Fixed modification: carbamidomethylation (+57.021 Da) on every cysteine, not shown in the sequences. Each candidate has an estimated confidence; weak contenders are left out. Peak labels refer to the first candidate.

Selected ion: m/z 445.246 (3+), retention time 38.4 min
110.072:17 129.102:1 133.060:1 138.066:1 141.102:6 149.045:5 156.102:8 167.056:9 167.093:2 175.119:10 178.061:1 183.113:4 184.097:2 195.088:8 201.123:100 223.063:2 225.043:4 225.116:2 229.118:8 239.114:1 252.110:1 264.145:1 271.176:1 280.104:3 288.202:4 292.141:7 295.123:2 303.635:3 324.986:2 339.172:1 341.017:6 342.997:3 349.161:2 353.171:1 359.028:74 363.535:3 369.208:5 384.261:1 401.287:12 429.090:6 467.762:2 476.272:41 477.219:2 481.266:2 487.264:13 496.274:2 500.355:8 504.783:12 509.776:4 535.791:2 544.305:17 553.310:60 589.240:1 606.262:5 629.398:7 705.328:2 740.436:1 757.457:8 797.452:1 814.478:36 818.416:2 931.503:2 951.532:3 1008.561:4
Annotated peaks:
- y1 +R, 175.119
- y2 +I, 288.202
- y3 +L, 401.287
- y4 +V, 500.355
- y5 +E, 629.398
- y6 +Q, 757.457
- y7 +G, 814.478
- y8 +H, 951.532
- y8(2+), 476.272
- y9 +G, 1008.561
- y9(2+), 504.783
- y10(2+) +P, 553.310
- y10(3+), 369.208
- b2 +DI, 229.118
- b7, 705.328
- b7(2+), 353.171
- y2-17, 271.176
- y3-17, 384.261
- y6-17, 740.436
- y7-17, 797.452
- y8-17(2+), 467.762
- y9-17(2+), 496.274
- y10-18(2+), 544.305
- a2, 201.123
- internal GH-28, 167.093
- internal GH, 195.088
- internal GHG, 252.110
- internal PGH, 292.141
- internal PGHG, 349.161
- internal PGHGQ, 477.219
- internal PGHGQE, 606.262
- imm. H, 110.072
Proposed sequence: DIPGHGQEVLIR
ID confidence: 0.99
Not ruled out: n/a
Modified residues: none
Chemical formula: C58H96N18O18
Monoisotopic mass: 1332.7150 Da
Intensity explained: 69%
Bond coverage: 10 of 11
Protein's organism: Homo sapiens
Precursor neutral mass: 1332.716 Da
Residues the ladder does not order: D1-I2

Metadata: The material is from Homo sapiens. The experiment used HCD for fragmentation.